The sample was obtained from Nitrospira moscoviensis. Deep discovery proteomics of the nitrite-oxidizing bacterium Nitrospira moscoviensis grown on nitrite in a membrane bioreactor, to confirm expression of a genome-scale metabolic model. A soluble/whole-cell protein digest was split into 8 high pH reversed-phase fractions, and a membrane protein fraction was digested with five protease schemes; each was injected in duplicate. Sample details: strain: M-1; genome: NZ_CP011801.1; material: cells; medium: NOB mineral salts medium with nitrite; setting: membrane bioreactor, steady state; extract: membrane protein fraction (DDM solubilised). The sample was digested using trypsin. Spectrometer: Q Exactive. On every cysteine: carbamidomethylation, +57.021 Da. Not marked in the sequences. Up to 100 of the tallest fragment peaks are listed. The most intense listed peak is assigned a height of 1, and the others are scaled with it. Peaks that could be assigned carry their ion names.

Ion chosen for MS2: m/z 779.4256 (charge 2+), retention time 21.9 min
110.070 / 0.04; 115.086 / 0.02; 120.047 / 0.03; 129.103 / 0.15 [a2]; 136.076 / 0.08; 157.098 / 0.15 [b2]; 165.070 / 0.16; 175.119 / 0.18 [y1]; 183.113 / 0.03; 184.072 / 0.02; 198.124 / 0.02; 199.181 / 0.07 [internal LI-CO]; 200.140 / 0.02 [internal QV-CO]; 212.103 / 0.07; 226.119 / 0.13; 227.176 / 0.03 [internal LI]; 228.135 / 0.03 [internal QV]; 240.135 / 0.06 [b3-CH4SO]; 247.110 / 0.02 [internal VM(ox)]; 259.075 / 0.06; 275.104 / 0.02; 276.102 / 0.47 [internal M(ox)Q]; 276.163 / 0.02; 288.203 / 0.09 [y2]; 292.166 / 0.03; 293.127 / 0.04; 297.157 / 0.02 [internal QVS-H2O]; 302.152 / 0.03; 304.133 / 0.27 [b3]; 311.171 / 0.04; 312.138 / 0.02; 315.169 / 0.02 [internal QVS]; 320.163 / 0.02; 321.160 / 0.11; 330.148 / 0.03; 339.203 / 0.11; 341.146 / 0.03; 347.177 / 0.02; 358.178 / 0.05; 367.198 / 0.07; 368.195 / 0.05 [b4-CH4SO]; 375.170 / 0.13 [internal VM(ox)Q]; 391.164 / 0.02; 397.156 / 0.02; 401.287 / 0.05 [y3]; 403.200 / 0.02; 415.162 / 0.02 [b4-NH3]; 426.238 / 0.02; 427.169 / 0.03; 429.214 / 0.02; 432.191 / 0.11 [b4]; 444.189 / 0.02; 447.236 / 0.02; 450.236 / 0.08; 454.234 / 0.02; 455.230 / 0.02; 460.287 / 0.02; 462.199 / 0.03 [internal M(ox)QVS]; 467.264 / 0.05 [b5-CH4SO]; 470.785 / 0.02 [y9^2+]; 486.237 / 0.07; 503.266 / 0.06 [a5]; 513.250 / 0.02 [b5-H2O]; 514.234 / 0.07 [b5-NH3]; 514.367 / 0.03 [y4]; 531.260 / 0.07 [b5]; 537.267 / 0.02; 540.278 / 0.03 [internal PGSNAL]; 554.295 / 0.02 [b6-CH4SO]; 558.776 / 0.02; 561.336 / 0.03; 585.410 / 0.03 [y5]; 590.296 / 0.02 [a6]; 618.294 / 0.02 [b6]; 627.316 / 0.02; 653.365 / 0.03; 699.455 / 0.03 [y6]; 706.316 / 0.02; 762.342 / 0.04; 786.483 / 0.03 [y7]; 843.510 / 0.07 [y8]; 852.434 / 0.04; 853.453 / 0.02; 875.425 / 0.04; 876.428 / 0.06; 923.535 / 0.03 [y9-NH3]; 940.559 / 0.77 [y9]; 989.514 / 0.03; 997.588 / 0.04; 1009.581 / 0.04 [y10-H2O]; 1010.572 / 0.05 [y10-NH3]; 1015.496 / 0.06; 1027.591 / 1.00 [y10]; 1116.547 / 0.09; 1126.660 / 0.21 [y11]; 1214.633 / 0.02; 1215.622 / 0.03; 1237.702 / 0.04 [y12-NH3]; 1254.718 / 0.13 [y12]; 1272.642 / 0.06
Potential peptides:
  GVM(ox)QVSPGSNALIIR - secure, 99%
Theoretical neutral mass: 1556.8345 Da
Precursor mass error: +1.4 ppm
Share of listed intensity explained: 67%
Bonds covered: 13 of 14
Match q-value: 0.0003
Precursor neutral mass: 1556.837 Da